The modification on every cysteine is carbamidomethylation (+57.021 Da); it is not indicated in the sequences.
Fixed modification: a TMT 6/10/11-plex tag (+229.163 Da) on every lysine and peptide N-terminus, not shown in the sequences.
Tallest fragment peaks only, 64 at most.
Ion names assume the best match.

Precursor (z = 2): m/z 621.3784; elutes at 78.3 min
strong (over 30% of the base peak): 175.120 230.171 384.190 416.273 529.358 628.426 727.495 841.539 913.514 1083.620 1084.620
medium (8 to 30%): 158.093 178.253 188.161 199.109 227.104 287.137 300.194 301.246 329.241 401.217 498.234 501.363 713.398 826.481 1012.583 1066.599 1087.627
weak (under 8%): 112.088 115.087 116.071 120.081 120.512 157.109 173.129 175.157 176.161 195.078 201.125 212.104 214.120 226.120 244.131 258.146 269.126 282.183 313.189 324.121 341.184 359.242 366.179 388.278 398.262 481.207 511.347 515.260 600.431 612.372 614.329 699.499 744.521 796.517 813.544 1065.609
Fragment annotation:
- 112.088: imm R-NH3
- 157.109: y1-H2O
- 158.093: y1-NH3
- 173.129: int(SI-CO)
- 175.120: y1
- 199.109: int(PE-CO)
- 201.125: int(SI)
- 212.104: int(NP)
- 214.120: int(VN)
- 227.104: int(PE)
- 230.171: tag ion
- 282.183: int(SIV-H2O)
- 287.137: y2-NH3
- 300.194: int(SIV)
- 301.246: a1
- 313.189: int(VVN)
- 329.241: b1
- 384.190: y3-NH3
- 388.278: a2
- 398.262: b2-H2O
- 401.217: y3
- 416.273: b2
- 498.234: y4-NH3
- 501.363: a3
- 511.347: b3-H2O
- 515.260: y4
- 529.358: b3
- 600.431: a4
- 612.372: prec-H2O(2+)
- 614.329: y5
- 628.426: b4
- 699.499: a5
- 713.398: y6
- 727.495: b5
- 813.544: a6
- 826.481: y7
- 841.539: b6
- 913.514: y8
Shortlist:
* VSIVVNPER	0.99
PTMs: only the fixed ones
Molecular formula: C52[13C]4H97N14[15N]O16
Mass error: +6.5 ppm
Bond coverage: 7 of 8
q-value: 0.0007
Protein match: Bifunctional purine biosynthesis protein PurH (purH, B8FP05)
Protein positions: 140-148
Species: Desulfitobacterium hafniense
Neutral mass: 1240.742 Da
Order not fixed by the main ion series: P7-E8

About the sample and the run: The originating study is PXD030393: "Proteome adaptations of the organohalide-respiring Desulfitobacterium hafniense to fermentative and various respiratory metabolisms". The material is from Desulfitobacterium hafniense DCB-2. The sample: strain: DCB-2; material: cells; extract: OFF-Gel peptide fraction; fraction: 08. The protease here was trypsin. The instrument was Orbitrap Fusion Lumos, and the fragmentation method was HCD.